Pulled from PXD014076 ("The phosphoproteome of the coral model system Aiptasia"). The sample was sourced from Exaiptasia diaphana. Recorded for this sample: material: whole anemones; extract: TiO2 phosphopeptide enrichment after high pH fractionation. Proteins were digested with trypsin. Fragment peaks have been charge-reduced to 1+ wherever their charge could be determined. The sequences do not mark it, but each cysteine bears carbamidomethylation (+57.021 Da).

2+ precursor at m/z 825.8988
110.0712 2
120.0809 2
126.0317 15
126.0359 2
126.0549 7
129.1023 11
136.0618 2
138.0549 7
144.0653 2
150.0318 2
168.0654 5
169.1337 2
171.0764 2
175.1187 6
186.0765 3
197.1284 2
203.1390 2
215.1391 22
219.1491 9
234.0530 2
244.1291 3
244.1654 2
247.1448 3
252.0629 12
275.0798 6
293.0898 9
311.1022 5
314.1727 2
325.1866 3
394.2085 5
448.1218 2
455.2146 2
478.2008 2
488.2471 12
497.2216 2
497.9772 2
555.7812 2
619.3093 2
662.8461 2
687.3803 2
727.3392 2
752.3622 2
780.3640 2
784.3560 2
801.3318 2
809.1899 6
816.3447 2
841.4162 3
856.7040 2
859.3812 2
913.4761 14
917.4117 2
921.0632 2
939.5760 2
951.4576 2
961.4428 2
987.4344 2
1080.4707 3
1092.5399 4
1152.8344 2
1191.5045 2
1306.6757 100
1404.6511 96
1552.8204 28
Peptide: FVPVQS[Phospho]PEAKPSER
ID confidence: firm
Alternatives: nothing close
Theoretical neutral mass: 1649.7814 Da; Explained intensity: 55%; Bond coverage: 7 of 13; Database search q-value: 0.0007; Source protein: EF-hand domain-containing family member C2 (A0A913XDF4); Protein's organism: Exaiptasia diaphana; Neutral mass: 1649.783 Da
Interpreted peaks: 120.08: immonium F, 169.13: internal VP-CO, 175.12: y1, 197.13: internal VP, 219.15: a2, 247.14: b2, 325.19: internal PVQ, 488.25: y4, 555.78: y10-H3PO4++, 687.38: y6, 752.36: y13++, 913.48: y8, 1080.47: y9, 1191.50: y10-NH3, 1306.68: y12-H3PO4, 1404.65: y12